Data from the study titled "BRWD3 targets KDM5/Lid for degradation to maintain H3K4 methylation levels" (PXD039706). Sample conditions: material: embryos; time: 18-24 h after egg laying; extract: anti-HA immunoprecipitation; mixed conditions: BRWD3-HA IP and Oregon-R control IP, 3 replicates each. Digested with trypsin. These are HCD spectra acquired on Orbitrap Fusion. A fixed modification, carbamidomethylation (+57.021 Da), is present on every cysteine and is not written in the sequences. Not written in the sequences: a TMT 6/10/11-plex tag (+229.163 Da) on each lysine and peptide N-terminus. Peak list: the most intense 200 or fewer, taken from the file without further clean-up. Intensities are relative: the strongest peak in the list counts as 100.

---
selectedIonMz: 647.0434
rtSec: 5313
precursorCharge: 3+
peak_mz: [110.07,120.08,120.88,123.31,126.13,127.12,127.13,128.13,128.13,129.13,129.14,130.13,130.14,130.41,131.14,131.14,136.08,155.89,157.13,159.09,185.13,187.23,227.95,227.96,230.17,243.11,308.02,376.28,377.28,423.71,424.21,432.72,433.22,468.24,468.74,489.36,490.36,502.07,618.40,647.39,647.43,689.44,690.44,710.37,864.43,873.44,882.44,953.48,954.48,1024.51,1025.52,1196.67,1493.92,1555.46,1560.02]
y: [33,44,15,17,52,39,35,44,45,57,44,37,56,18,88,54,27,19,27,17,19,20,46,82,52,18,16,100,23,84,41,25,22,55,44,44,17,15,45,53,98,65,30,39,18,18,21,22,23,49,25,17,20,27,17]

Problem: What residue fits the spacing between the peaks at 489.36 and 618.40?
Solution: The distance between the peaks is 129.04, which fits the residue mass of glutamate (E), 129.04.

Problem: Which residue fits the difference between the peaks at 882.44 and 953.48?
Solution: Between the peaks lies a gap of 71.04, matching alanine (A), for which the residue mass is 71.04.

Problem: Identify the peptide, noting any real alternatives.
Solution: YASETTAALIAELK [firm, 99%]

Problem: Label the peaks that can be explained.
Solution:
376.28,y1
489.36,y2
618.40,y3
689.44,y4
882.44,b6
953.48,b7
1024.51,b8
864.43,b6-H2O
136.08,imm(Y)
230.17,whole tag
126.13,reporter ion
127.12,reporter ion
127.13,reporter ion
128.13,reporter ion
128.13,reporter ion
129.13,reporter ion
129.14,reporter ion
130.13,reporter ion
130.14,reporter ion
131.14,reporter ion
131.14,reporter ion
377.28,y1 M+1
490.36,y2 M+1
690.44,y4 M+1
954.48,b7 M+1
1025.52,b8 M+1

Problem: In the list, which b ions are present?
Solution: b6, b7 and b8.

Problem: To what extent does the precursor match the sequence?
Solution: Calculated m/z 647.0433 implies an error of +0.2 ppm.

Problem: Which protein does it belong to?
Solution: Small ribosomal subunit protein mS29 (mRpS29, Q9W253), residues 231 to 244.

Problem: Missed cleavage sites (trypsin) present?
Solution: No missed sites.